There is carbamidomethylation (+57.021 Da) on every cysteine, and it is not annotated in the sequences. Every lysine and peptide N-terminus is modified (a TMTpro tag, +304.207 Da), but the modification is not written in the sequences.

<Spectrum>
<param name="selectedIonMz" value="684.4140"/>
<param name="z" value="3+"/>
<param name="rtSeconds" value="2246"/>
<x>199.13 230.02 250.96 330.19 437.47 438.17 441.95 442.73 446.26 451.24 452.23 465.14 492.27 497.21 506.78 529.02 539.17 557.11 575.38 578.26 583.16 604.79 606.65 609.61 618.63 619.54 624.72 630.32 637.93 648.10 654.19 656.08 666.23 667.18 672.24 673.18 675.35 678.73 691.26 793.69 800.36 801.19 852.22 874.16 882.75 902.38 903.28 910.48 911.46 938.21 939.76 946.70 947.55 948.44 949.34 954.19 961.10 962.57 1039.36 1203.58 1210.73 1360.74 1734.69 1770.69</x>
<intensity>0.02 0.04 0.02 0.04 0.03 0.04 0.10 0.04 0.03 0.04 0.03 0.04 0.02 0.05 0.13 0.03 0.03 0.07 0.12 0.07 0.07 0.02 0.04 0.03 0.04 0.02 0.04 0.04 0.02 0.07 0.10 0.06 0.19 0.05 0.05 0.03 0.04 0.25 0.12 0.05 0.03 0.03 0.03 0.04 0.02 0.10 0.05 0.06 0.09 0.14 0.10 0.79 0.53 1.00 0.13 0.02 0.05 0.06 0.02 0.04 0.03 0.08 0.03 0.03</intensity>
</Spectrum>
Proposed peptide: CIIPNHEKK
Match confidence: 0.99
Modified residues: only the fixed ones | Formula: C73[13C]21H158N18[15N]6O23S | Calculated monoisotopic mass: 2050.2179 Da | Bond coverage: 6 of 8 | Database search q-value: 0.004 | Source protein: Myosin-9 (MYH9, P35579) | Species: Homo sapiens | Neutral mass: 2050.220 Da
Interpreted peaks: y(1) = 451.24; b(1) = 465.14; y(3)++ = 506.78; y(4)++ = 575.38; b(2) = 578.26; precursor-H2O+++ = 678.73; b(3) = 691.26; b(8)++ = 801.19; b(5) = 902.38; b(5) M+1 = 903.28; b(6) = 1039.36; y(6) = 1360.74

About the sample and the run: The material is from Homo sapiens. Proteins were proteolysed with trypsin. Instrument used: Orbitrap Fusion Lumos. Fragmentation used: CID. Low-resolution MS/MS; allow 0.5 m/z on fragment masses.